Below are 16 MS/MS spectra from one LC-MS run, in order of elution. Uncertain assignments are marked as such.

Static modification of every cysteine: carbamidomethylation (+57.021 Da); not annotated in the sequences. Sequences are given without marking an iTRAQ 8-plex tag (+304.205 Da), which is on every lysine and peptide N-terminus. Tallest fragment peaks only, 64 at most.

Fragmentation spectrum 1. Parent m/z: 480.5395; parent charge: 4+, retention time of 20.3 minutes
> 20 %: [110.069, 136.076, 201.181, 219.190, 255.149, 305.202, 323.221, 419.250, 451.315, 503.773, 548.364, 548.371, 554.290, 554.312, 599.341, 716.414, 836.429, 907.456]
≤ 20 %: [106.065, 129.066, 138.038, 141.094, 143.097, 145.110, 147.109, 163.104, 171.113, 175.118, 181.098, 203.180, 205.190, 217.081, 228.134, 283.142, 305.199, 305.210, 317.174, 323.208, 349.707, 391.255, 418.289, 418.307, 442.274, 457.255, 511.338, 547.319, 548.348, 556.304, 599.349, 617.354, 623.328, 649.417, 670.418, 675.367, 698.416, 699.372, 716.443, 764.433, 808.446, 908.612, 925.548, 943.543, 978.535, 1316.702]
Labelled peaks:
- y1 +K, 451.315
- y2 +P, 548.371
- y3 +T, 649.417
- y4 +D, 764.433
- b1 +N, 419.250
- b3 +PT, 617.354
- b4 +V, 716.414
- b6 +VQ, 943.543
- b3-H2O, 599.349
- b4-H2O, 698.416
- b6-H2O, 925.548
- a1, 391.255
- intact tag, 305.210
Call: NPTVVQIVDTPK
Confidence in the match: almost certain
Also possible: n/a
Cleavages seen: 8 of 11
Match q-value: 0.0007
Measured neutral mass: 1918.129 Da

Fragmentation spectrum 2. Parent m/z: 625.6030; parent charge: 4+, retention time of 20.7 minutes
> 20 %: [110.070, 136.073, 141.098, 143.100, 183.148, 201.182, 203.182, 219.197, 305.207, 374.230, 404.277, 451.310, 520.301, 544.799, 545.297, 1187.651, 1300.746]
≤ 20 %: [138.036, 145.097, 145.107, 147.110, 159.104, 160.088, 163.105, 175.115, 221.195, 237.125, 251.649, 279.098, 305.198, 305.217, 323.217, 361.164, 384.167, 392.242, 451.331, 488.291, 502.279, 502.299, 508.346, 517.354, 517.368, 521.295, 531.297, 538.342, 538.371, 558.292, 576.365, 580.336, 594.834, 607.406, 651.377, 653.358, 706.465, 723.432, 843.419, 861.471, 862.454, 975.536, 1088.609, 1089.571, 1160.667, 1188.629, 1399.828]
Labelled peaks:
- y1 +K, 451.310
- y2 +G, 508.346
- y3 +V, 607.406
- y4 +V, 706.465
- b1 +S, 392.242
- b2 +Q, 520.301
- b2-H2O, 502.299
- imm(H), 110.070
Call: SQPIPDNTDATIHVVVGK
Confidence in the match: highly likely
Also possible: n/a
Cleavages seen: 6 of 17
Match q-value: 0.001
Organism: Arachis hypogaea
Measured neutral mass: 2498.383 Da

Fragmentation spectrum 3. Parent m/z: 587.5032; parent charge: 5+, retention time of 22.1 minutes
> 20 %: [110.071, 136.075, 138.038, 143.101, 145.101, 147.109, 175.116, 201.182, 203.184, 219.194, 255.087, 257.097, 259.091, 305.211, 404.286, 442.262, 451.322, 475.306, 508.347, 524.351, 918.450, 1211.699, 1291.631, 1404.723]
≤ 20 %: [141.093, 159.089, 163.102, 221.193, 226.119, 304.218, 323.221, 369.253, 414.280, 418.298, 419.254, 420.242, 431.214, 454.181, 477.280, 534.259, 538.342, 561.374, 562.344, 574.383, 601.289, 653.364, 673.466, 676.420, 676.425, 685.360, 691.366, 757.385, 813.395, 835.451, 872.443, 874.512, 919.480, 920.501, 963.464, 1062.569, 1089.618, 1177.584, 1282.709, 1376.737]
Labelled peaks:
- y1 +K, 451.322
- y2 +G, 508.347
- b7, 1062.569
- b8 +D, 1177.584
- b9 +N, 1291.631
- b9^3+, 431.214
- b10 +I, 1404.723
- y11-NH3^2+, 691.366
- a1, 414.280
- a10, 1376.737
- imm(H), 110.071
- imm(Y), 136.075
- intact tag, 305.211
Call: HPDALHSDNIMAYDNAVSAVGK
Confidence in the match: about even
Also possible: n/a
Measured neutral mass: 2932.480 Da

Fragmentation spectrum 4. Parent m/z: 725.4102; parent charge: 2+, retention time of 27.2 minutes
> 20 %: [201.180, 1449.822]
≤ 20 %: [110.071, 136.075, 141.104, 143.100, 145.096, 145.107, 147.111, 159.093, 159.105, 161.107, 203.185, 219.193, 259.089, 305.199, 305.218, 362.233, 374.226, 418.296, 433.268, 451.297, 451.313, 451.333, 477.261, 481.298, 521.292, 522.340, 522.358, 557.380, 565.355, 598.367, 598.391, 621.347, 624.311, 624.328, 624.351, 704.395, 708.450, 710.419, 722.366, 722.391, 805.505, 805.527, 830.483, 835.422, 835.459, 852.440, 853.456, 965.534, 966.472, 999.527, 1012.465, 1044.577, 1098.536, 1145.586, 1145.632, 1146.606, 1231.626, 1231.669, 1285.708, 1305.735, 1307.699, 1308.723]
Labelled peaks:
- y1 +K, 451.313
- y2 +F, 598.391
- b1 +G, 362.233
- b3 +FD, 624.328
- b5 +LD, 852.440
- b6 +F, 999.527
- a2, 481.298
- precursor, 1449.822
Call: GFDLDFK
Confidence in the match: more likely than not
Also possible: n/a
Measured neutral mass: 1448.806 Da

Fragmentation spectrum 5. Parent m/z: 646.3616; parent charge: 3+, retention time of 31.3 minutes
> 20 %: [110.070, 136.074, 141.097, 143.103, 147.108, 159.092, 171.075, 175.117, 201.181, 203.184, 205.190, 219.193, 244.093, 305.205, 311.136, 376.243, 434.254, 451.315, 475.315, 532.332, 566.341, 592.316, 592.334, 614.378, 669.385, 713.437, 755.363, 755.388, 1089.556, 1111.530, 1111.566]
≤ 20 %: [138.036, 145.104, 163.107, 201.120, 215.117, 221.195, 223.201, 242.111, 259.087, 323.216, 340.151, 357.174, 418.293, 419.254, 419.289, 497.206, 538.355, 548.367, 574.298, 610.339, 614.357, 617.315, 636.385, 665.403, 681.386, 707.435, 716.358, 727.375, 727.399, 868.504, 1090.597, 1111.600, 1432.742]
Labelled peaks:
- y1 +K, 451.315
- y2 +Y, 614.378
- y3 +V, 713.437
- b1 +E, 434.254
- b3 +TG, 592.316
- b4 +Y, 755.388
- b7 +LQD, 1111.566
- internal-LQD, 357.174
- imm(Y), 136.074
Call: ETGYLQDLVYK
Confidence in the match: almost certain
Also possible: n/a
Cleavages seen: 7 of 10
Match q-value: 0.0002
Measured neutral mass: 1936.063 Da

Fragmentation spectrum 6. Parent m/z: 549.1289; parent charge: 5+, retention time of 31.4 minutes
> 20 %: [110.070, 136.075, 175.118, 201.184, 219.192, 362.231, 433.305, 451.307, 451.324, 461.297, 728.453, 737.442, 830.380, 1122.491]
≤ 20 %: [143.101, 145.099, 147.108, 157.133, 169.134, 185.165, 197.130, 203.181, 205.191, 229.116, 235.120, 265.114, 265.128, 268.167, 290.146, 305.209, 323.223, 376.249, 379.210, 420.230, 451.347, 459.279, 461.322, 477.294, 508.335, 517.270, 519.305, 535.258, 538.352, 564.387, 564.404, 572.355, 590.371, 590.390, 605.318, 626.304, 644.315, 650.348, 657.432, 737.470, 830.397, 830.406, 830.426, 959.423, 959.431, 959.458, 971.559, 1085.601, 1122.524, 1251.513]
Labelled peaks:
- y1 +K, 451.324
- y2 +L, 564.404
- b1 +A, 376.249
- b2 +T, 477.294
- b3 +I, 590.390
- b4 +F, 737.442
- b6 +PH, 971.559
- b7 +N, 1085.601
- y1-H2O, 433.305
- b2-H2O, 459.279
- imm(H), 110.070
Call: ATIFPHNVGLGATRDPLLLK
Confidence in the match: highly likely
Also possible: n/a
Cleavages seen: 8 of 19
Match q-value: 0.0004
Measured neutral mass: 2740.608 Da

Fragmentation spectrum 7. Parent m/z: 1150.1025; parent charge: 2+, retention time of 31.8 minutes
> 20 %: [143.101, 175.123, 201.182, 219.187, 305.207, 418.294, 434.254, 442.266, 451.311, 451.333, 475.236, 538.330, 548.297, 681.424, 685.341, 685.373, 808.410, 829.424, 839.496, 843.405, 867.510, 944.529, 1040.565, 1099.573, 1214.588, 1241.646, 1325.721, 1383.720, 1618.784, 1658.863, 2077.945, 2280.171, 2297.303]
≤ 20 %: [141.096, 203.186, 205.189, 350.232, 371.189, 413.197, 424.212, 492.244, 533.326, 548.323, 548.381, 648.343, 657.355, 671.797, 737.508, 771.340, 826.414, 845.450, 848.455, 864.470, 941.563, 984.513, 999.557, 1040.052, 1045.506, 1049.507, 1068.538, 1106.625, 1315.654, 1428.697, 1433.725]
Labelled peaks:
- y1 +K, 451.311
- y3 +MV, 681.424
- b1 +E, 434.254
- b2 +N, 548.297
- b5 +HWL, 984.513
- b7 +DD, 1214.588
- b11, 1618.784
- a3, 657.355
Call: ENHWLDDGAYLMVK
Confidence in the match: highly likely
Also possible: n/a
Cleavages seen: 6 of 13
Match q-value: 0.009
Measured neutral mass: 2298.190 Da

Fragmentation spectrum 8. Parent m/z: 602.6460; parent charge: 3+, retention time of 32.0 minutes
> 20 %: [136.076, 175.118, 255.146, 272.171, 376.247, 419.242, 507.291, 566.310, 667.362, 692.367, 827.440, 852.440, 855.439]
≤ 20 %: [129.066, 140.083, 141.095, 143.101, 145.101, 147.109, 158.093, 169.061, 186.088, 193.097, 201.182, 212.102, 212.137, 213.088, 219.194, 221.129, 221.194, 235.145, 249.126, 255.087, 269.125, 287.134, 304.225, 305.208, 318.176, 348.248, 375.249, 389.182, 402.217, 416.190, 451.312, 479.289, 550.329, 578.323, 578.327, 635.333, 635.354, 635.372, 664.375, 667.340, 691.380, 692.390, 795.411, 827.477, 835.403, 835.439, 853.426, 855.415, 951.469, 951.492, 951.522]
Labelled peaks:
- y1 +R, 175.118
- y2 +P, 272.171
- y3 +F, 419.242
- y4 +F, 566.310
- y5 +T, 667.362
- y6 +Q, 795.411
- y7 +G, 852.440
- y8 +V, 951.492
- b1 +A, 376.247
- b2 +M, 507.291
- b3 +A, 578.327
- b4 +G, 635.354
- b5 +G, 692.367
- b6 +Y, 855.439
- y1-NH3, 158.093
- y2-NH3, 255.146
- y3-NH3, 402.217
- y7-NH3, 835.403
- a1, 348.248
- a2, 479.289
- a3, 550.329
- a5, 664.375
- a6, 827.440
- internal-AG, 129.066
- internal-GQ, 186.088
- internal-TF-CO, 221.129
- internal-TF, 249.126
- internal-GQT-H2O, 269.125
- internal-GQT, 287.134
- imm(Y), 136.076
Call: AMAGGYVGQTFFPR
Confidence in the match: almost certain
Also possible: n/a
Cleavages seen: 13 of 13
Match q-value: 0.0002
Organism: Arachis hypogaea
Measured neutral mass: 1804.916 Da

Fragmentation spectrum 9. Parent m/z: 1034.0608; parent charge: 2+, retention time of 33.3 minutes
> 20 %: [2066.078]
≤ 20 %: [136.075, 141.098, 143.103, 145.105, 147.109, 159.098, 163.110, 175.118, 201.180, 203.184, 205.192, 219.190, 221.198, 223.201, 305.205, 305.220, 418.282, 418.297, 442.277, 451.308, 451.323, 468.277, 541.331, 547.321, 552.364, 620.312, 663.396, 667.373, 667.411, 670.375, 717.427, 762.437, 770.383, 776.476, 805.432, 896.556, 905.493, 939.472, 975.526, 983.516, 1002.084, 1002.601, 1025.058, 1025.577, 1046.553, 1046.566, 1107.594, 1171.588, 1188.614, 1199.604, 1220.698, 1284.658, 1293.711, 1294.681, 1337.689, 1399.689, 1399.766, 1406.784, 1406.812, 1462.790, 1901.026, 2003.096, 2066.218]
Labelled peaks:
- y1 +R, 175.118
- y9, 1171.588
- y10 +I, 1284.658
- b1 +H, 442.277
- b2 +V, 541.331
- b3 +E, 670.375
- b5 +II, 896.556
- b6 +E, 1025.577
- y12-CH4SO, 1462.790
- precursor-H2O^2+, 1025.058
Call: HVEIIEM[Oxidation]IDHELIR
Confidence in the match: highly likely
Also possible: n/a
Cleavages seen: 7 of 13
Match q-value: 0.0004
Measured neutral mass: 2066.107 Da

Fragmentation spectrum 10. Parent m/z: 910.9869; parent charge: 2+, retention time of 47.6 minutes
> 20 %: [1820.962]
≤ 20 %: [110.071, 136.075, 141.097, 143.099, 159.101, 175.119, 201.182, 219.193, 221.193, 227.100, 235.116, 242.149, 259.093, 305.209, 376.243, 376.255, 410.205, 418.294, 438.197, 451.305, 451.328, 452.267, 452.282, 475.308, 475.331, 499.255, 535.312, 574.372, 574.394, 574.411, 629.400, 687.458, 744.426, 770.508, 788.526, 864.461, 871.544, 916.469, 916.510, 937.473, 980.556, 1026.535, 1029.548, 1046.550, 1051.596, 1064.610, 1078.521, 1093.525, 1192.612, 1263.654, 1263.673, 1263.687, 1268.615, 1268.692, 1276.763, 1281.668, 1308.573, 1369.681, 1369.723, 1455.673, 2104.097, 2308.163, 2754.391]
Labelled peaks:
- y1 +R, 175.119
- y8, 1026.535
- y11 +TLE, 1369.681
- b1 +F, 452.282
- b8, 1281.668
- b2-H2O, 535.312
- b8-H2O, 1263.673
- precursor, 1820.962
Call: FTLEQQMVFFAR
Confidence in the match: highly likely
Also possible: n/a
Cleavages seen: 4 of 11
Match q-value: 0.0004
Measured neutral mass: 1819.959 Da

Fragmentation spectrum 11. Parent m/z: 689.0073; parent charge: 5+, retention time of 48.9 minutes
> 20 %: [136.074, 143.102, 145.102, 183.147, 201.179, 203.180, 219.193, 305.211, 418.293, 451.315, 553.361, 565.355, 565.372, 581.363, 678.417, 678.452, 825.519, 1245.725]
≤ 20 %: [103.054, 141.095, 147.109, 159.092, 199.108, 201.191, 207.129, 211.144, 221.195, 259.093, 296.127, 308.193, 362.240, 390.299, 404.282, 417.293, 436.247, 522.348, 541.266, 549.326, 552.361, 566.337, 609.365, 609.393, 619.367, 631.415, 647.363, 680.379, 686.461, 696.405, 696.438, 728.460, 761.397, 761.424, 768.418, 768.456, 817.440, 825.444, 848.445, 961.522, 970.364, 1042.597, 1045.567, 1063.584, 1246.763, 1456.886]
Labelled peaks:
- y1 +K, 451.315
- y2 +A, 522.348
- y3 +S, 609.393
- y9, 1245.725
- b1 +L, 418.293
- b2 +F, 565.372
- b3 +L, 678.452
- b4 +F, 825.519
- b7^2+ +PTK, 728.460
- y4-H2O, 678.417
- y8-NH3^2+, 566.337
- a1, 390.299
- internal-IPP, 308.193
- intact tag, 305.211
Call: LFLFPTKPESVQSIPPILESSAK
Confidence in the match: highly likely
Also possible: n/a
Cleavages seen: 9 of 22
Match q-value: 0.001
Measured neutral mass: 3440.000 Da

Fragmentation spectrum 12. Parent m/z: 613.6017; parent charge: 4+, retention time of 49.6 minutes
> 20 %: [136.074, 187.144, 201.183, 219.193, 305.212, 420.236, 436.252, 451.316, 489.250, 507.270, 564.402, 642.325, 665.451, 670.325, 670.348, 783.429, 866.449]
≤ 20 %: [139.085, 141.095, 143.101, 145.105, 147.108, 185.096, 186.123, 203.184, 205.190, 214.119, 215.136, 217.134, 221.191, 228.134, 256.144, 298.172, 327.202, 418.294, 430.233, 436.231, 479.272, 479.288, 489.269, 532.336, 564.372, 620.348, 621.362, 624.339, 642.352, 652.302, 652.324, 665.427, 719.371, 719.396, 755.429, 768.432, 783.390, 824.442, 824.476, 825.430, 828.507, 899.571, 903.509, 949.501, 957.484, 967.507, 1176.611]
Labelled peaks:
- y1 +K, 451.316
- y2 +L, 564.402
- y3 +T, 665.451
- y4 +Y, 828.507
- b1 +D, 420.236
- b2 +S, 507.270
- b3 +Y, 670.325
- b4 +I, 783.429
- b2-H2O, 489.269
- b3-H2O, 652.324
- b5-H2O, 866.449
- b6-H2O, 967.507
- a2, 479.272
- a3, 642.352
- internal-NV-CO, 186.123
- internal-IT-CO, 187.144
- internal-NV, 214.119
- internal-IT, 215.136
- internal-LN, 228.134
- internal-LNV, 327.202
- imm(Y), 136.074
- intact tag, 305.212
Call: DSYITTLNVLQAYTLK
Confidence in the match: almost certain
Also possible: n/a
Cleavages seen: 8 of 15
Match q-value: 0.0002
Measured neutral mass: 2450.378 Da

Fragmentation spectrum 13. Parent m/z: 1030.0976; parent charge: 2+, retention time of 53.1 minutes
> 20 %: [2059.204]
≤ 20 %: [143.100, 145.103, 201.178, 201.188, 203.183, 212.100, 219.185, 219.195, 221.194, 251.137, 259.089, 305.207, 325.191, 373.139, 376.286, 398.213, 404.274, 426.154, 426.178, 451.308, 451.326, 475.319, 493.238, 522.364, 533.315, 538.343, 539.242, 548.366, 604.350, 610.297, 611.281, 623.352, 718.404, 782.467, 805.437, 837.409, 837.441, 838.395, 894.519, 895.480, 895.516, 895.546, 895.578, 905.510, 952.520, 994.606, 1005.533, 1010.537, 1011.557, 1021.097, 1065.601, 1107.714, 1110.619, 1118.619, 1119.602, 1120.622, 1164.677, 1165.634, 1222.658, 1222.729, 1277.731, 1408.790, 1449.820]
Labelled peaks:
- y1 +K, 451.326
- y2 +S, 538.343
- y4 +ML, 782.467
- y5 +I, 895.546
- y7 +IV, 1107.714
- b1 +V, 404.274
- b2 +A, 475.319
- b3 +E, 604.350
- b4 +N, 718.404
- b5 +S, 805.437
- b6 +F, 952.520
- b7 +I, 1065.601
- b8 +V, 1164.677
- b9 +I, 1277.731
- b10 +M, 1408.790
- a1, 376.286
- precursor-H2O^2+, 1021.097
- precursor, 2059.204
Call: VAENSFIVIMLSK
Confidence in the match: almost certain
Also possible: n/a
Cleavages seen: 12 of 12
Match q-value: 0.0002
Measured neutral mass: 2058.181 Da

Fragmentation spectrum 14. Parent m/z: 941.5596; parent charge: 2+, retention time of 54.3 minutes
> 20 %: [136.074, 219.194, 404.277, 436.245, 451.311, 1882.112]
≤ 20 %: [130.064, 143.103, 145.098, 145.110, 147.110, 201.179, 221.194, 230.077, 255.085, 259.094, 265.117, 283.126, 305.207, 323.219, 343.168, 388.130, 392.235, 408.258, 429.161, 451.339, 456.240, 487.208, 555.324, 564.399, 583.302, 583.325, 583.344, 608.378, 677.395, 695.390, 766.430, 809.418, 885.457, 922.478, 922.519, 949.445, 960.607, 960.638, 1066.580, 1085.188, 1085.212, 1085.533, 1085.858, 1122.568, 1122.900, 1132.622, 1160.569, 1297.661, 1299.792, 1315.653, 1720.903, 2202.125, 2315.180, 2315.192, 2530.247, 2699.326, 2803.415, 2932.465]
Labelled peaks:
- y1 +K, 451.311
- y2 +I, 564.399
- y5 +PLW, 960.607
- y8 +PEI, 1299.792
- b1 +M, 436.245
- b2 +F, 583.325
- b4 +PE, 809.418
- b5 +I, 922.519
- b7 +PL, 1132.622
- a1, 408.258
- a2, 555.324
- precursor, 1882.112
Call: MFPEIPLWIK
Confidence in the match: almost certain
Also possible: n/a
Cleavages seen: 7 of 9
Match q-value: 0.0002
Organism: Arachis hypogaea
Measured neutral mass: 1881.105 Da

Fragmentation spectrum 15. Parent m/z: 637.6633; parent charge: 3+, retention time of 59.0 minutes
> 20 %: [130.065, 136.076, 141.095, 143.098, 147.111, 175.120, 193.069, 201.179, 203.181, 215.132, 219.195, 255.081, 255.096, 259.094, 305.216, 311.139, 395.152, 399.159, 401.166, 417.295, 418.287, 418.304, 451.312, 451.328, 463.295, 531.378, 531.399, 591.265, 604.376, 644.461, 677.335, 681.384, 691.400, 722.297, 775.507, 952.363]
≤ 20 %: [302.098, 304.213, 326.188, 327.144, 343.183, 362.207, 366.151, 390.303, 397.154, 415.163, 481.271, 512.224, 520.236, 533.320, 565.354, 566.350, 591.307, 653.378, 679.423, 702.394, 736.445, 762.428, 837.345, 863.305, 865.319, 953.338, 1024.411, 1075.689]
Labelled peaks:
- y1 +R, 175.120
- y4 +CNA, 520.236
- y5 +A, 591.265
- y6 +M, 722.297
- y7 +D, 837.345
- y8 +D, 952.363
- b1 +I, 418.304
- b2 +I, 531.378
- b3 +L, 644.461
- b4 +M, 775.507
- a1, 390.303
- internal-ADD, 302.098
Call: IILMLADDMACNAR
Confidence in the match: almost certain
Also possible: n/a
Cleavages seen: 10 of 13
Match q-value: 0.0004
Measured neutral mass: 1909.968 Da

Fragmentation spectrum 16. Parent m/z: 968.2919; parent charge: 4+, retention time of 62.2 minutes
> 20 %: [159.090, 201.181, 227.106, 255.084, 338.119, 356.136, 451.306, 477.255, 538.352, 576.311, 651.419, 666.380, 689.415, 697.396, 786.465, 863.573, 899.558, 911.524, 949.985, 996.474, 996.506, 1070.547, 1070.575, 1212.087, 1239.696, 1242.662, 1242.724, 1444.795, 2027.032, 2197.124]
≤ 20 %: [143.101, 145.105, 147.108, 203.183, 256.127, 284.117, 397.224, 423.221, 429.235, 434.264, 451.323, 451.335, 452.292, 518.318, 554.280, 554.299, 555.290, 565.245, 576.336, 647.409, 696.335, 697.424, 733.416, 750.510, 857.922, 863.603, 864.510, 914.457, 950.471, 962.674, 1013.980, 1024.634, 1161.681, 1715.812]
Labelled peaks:
- y1 +K, 451.323
- y2 +S, 538.352
- y4 +VI, 750.510
- y5 +I, 863.573
- y6 +V, 962.674
- b3 +FVD, 666.380
- b6 +NTD, 996.506
- b13^2+, 857.922
- b14^2+ +I, 914.457
- b15^2+ +A, 949.985
- b16 +Q, 2027.032
- b17^2+ +L, 1070.547
- b18 +G, 2197.124
- b20^2+ +PE, 1212.087
Call: FVDNTDPAGIDHQIAQLGPELASTLVIVISK
Confidence in the match: highly likely
Also possible: n/a
Cleavages seen: 14 of 30
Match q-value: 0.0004
Measured neutral mass: 3869.138 Da

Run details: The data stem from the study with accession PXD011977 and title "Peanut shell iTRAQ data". Sample species: Arachis hypogaea. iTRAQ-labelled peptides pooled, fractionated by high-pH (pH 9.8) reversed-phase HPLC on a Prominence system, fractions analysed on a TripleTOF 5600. The sample: run type: fraction series; material: shell; extract: high-pH reversed-phase peptide fraction; itraq channels: mixed treatment conditions. Proteolysis: trypsin. Acquisition was done on TripleTOF 5600.